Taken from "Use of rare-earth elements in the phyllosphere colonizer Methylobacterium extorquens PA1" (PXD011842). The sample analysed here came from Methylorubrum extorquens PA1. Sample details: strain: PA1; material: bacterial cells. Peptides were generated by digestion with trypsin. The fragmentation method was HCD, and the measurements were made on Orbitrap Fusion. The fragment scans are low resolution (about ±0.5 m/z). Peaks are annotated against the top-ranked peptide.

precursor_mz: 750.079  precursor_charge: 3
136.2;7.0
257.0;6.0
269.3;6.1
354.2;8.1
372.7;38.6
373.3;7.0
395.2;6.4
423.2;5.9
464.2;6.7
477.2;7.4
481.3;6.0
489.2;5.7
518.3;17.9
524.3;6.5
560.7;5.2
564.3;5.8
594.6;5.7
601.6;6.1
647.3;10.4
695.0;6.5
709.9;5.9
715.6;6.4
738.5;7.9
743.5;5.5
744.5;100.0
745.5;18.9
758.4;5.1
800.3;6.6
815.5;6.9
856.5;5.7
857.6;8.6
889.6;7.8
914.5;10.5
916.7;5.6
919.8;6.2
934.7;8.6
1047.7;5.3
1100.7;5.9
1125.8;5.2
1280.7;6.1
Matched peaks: y4 518.3 | y5 +E 647.3 | y6 +P 744.5 | y6++ 372.7 | y8 +GL 914.5 | y10 +GE 1100.7 | y11++ +T 601.6 | b5 354.2 | b7 +PI 564.3 | b11 934.7 | b12 +L 1047.7 | b12++ 524.3 | b9-H2O 758.4 | b14-H2O++ 594.6 | y6 isotope 745.5
Candidate: GAGPAPILVSALTGEGLPELTER (high, 90%)
Chemical formula: C99H166N26O33 | Cleavages seen: 9 of 22 | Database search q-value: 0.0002 | Protein match: GTPase HflX (hflX, A0A2N9AQC5) | Species: Methylorubrum extorquens | Neutral mass: 2247.215 Da